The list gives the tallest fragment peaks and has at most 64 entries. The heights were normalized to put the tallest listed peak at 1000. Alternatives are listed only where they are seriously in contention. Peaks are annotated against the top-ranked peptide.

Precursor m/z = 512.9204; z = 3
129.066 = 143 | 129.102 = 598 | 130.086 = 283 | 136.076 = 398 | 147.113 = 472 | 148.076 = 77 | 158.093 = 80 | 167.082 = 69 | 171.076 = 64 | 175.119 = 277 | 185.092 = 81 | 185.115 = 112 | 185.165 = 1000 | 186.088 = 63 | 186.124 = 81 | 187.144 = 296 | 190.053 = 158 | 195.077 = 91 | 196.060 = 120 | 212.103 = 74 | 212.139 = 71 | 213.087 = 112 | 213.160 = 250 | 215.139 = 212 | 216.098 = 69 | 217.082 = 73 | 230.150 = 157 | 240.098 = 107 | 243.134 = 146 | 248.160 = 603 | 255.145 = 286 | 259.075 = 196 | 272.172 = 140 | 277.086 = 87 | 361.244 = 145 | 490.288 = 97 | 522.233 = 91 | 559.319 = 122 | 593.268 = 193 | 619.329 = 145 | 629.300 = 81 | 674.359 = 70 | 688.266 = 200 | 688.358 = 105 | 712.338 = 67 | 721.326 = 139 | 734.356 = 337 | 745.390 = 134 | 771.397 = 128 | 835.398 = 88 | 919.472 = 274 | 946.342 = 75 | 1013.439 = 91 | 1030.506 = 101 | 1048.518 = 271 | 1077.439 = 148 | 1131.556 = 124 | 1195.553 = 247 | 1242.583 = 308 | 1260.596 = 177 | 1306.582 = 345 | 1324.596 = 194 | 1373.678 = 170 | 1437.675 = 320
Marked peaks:
147.11 → y1
248.16 → y2
361.24 → y3
490.29 → y4
619.33 → y5
734.36 → y6
919.47 → y8
1048.52 → y9
1195.55 → y10
1324.60 → y11
1437.68 → y12
213.16 → b2
129.10 → y1-H2O
130.09 → y1-NH3
230.15 → y2-H2O
1030.51 → y9-H2O
1131.56 → y10-CH4SO
1260.60 → y11-CH4SO
1306.58 → y11-H2O
1373.68 → y12-CH4SO
185.17 → a2
186.12 → int(GK)
187.14 → int(IT-CO)
215.14 → int(IT)
243.13 → int(LE)
259.08 → int(EM[Oxidation]-H2O)
277.09 → int(EM[Oxidation])
Best hit: VLEM[Oxidation]EGKDEEITK
Probability: 0.99
PTMs: oxidation on M4
Calculated mass: 1535.7389 Da
Error: +0.3 ppm
Intensity explained: 61%
Bonds covered: 11 of 12
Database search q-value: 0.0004
Precursor neutral mass: 1535.739 Da

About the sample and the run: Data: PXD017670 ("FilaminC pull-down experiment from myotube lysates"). Species in the dataset: Homo sapiens and Mus musculus. Experimental condition: strain: C2 myotubes; material: myotube lysate pull-down eluate (gel band). Digested with trypsin. Measured on Q Exactive. Fragment m/z values are singly charged equivalents where a charge could be assigned, and as recorded otherwise.